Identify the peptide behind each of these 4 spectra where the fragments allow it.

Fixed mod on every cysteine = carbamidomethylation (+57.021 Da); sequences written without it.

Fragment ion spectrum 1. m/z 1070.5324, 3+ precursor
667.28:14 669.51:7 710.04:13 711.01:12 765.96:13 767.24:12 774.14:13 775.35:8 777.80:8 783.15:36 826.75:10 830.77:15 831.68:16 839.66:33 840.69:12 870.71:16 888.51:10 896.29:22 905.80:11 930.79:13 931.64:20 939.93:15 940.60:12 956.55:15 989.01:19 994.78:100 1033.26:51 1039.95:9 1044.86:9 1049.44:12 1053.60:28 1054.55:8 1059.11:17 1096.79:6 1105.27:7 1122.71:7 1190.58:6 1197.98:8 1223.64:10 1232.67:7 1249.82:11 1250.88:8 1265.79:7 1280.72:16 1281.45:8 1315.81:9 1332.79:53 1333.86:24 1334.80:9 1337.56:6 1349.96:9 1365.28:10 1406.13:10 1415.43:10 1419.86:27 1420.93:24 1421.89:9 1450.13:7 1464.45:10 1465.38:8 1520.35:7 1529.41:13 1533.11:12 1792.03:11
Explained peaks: -
Shortlist: no peptide assigned

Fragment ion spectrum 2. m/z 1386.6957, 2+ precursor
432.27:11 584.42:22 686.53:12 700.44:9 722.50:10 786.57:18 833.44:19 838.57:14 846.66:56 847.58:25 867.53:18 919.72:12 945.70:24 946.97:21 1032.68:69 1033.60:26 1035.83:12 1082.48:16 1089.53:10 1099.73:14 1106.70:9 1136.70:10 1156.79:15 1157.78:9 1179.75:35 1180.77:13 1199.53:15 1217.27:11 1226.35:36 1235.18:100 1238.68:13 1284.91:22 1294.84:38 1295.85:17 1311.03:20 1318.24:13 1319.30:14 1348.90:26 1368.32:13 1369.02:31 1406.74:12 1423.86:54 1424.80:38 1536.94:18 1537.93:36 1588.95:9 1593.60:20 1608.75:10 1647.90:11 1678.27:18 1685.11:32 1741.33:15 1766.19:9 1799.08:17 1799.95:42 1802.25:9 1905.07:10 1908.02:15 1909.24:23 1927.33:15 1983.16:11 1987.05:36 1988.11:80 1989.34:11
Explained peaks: -
Shortlist: no confident match

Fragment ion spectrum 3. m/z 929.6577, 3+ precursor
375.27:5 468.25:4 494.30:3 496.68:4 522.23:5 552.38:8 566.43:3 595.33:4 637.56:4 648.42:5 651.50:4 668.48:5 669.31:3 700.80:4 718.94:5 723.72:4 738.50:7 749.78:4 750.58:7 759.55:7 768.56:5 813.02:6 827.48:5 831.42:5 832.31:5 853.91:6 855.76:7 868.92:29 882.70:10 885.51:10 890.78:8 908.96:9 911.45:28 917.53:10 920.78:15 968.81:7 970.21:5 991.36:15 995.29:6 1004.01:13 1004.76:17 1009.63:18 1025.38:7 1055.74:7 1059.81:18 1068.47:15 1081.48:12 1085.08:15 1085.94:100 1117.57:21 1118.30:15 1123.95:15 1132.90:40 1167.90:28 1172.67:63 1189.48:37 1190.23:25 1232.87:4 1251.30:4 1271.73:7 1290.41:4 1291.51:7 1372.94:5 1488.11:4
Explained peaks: -
Shortlist: no peptide assigned

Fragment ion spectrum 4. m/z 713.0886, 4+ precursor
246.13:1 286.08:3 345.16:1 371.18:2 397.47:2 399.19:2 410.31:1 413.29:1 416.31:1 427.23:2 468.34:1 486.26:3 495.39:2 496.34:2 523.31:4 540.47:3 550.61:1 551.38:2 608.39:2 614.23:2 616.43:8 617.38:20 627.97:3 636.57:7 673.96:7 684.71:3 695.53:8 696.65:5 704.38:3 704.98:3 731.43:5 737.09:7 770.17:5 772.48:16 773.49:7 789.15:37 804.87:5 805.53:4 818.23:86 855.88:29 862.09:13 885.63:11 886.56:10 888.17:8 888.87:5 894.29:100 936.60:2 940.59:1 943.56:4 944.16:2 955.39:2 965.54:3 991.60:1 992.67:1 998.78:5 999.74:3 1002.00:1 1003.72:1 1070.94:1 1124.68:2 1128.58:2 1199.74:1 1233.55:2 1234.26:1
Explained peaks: -
Shortlist: unidentified

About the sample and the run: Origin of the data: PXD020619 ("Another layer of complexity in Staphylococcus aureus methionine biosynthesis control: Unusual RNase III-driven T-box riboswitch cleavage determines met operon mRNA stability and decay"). The sample was obtained from Staphylococcus aureus subsp. aureus str. Newman. Proteolytic enzyme: trypsin. The fragment scans are low resolution (about ±0.5 m/z).